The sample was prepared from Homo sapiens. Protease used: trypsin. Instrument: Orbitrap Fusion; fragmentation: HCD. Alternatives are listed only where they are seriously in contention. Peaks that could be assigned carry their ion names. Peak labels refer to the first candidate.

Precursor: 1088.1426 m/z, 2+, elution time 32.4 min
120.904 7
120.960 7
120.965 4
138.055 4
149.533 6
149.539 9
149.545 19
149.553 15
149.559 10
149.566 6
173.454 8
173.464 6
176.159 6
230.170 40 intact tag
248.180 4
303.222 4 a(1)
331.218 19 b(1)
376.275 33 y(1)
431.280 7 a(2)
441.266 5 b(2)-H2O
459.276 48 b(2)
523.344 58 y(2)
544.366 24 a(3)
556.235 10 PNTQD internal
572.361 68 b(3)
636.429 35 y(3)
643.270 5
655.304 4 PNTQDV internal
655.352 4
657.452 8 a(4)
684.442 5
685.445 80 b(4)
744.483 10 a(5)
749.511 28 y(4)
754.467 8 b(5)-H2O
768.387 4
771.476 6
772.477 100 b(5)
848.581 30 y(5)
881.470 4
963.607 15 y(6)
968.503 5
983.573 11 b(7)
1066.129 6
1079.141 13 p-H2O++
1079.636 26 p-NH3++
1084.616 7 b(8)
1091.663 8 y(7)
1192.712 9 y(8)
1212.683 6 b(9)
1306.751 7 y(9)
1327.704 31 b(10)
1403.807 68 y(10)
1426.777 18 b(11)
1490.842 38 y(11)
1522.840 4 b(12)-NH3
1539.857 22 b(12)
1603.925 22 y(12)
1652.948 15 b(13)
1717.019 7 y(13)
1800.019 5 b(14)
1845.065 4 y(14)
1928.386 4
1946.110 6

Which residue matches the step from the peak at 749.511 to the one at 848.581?
They sit 99.070 apart, and that matches valine (V) (residue mass 99.068).

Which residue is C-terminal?
Lysine, i.e. K.

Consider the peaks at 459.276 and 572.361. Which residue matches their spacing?
A residue mass of 113.084, that of leucine or isoleucine (L/I), matches the observed gap of 113.085.

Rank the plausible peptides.
(+229.16)-TQILSPNTQDVLIFK(+229.16) (0.99)

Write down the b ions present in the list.
b1, b2, b3, b4, b5, b7, b8, b9, b10, b11, b12, b13 and b14.

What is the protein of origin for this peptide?
N-acetylgalactosamine kinase (GALK2, Q01415), residues 313 to 327.